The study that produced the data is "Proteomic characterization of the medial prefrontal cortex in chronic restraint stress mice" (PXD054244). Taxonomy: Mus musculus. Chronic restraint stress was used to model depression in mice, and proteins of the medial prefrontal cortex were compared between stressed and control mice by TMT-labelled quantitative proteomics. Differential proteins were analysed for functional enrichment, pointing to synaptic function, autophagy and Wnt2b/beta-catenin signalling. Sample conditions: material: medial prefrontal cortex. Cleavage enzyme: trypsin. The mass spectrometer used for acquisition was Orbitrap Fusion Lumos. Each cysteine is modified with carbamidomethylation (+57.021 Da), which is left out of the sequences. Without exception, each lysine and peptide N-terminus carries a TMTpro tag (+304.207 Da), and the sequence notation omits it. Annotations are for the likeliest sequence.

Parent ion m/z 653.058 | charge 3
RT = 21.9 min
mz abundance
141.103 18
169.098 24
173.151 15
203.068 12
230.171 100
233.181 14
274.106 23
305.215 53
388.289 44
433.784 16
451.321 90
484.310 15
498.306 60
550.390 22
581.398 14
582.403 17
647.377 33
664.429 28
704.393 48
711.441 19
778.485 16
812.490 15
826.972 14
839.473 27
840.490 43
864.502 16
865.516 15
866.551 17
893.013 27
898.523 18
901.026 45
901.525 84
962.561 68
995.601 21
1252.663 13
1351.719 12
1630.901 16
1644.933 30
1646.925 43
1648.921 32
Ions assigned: [(451.321, "y1 +K"), (550.390, "y2 +V"), (664.429, "y3 +N"), (778.485, "y4 +N"), (865.516, "y5 +S"), (962.561, "y6 +P"), (866.551, "b2 +KE"), (433.784, "b2(2+)"), (995.601, "b3 +E"), (498.306, "b3(2+)"), (647.377, "b6(2+) +PSN"), (704.393, "b7(2+) +N"), (305.215, "whole tag")]
Matches:
* KEEPSNNVK: almost certain, 99%
Modified residues: only the fixed ones
Bonds covered: 7 of 8
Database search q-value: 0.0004
Source protein: Importin subunit beta-1 (Kpnb1, P70168)
Location: 183-191
Taxon: Mus musculus
Observed mass: 1956.152 Da
Residues the ladder does not order: K1-E2